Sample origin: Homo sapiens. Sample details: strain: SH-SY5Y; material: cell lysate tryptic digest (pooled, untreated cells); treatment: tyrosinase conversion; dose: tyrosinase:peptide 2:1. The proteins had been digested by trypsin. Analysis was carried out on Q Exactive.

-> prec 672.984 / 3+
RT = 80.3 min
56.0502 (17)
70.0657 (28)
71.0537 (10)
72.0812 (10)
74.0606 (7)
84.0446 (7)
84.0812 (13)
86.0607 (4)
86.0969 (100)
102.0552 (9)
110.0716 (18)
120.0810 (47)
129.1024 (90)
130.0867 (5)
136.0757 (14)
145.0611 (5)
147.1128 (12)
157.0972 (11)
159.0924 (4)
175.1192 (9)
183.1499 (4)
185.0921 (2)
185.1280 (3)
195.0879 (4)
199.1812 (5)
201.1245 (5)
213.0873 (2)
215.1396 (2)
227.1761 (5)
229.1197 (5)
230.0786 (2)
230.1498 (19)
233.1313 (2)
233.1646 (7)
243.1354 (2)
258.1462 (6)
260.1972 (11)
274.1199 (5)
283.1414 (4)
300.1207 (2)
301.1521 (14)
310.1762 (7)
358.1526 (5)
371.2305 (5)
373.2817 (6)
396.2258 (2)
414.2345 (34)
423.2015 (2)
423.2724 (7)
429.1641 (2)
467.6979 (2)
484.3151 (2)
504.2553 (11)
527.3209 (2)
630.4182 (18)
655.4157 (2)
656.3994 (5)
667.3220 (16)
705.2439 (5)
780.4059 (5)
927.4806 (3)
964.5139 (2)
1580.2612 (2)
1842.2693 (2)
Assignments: none
Candidate: no peptide assigned
Observed mass: 2015.930 Da